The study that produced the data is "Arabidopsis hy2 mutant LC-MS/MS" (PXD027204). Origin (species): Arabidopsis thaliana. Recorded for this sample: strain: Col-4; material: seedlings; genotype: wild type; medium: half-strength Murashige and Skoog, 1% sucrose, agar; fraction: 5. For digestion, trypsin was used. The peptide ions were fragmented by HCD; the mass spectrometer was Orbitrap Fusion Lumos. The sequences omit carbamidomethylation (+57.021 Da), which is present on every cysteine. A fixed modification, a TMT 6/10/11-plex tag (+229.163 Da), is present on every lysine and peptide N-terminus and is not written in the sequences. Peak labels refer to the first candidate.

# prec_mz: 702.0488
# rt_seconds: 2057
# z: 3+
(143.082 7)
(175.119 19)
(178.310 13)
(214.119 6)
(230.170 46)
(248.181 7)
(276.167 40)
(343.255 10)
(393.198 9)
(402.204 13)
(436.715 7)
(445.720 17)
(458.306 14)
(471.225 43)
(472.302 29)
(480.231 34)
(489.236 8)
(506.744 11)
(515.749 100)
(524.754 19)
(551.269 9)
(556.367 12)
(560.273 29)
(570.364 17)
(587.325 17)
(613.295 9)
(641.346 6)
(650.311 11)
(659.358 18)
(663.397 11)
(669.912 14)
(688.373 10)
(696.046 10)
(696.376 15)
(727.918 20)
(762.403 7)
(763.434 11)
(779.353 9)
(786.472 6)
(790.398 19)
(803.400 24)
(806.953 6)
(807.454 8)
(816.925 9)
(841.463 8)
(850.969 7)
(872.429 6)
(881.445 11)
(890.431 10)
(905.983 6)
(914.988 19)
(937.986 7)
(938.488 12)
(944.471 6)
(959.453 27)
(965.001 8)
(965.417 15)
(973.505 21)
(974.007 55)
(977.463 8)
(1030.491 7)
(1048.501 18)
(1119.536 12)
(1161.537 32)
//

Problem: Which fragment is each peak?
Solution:
y1+: 175.119
y2+: 276.167
y6+: 650.311
y7+: 779.353
y9+: 965.417
y11+: 1161.537
y13++: 816.925
y14++: 881.445
b1+: 343.255
b2+: 472.302
b6++: 570.364
b8++: 663.397
b9++: 727.918
b10++: 763.434
b11++: 806.953
b13++: 914.988
b12-H2O++: 841.463
b13-H2O++: 905.983
prec-H2O+++: 696.046
prec-NH3+++: 696.376
cleaved tag: 230.170
b11++ M+1: 807.454

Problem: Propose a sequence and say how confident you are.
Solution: LENKPVGEEASSETR
Confidence: 99%

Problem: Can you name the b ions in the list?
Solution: b1, b2, b6, b8, b9, b10, b11 and b13.

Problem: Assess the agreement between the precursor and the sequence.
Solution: The error is +1.5 ppm relative to the theoretical m/z of 702.0477.

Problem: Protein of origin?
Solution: E3 ubiquitin-protein ligase UPL1 (UPL1, Q8GY23), residues 2984 to 2998; it is shared, with other genes numbering 4.

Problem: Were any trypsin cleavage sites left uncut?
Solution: No, none.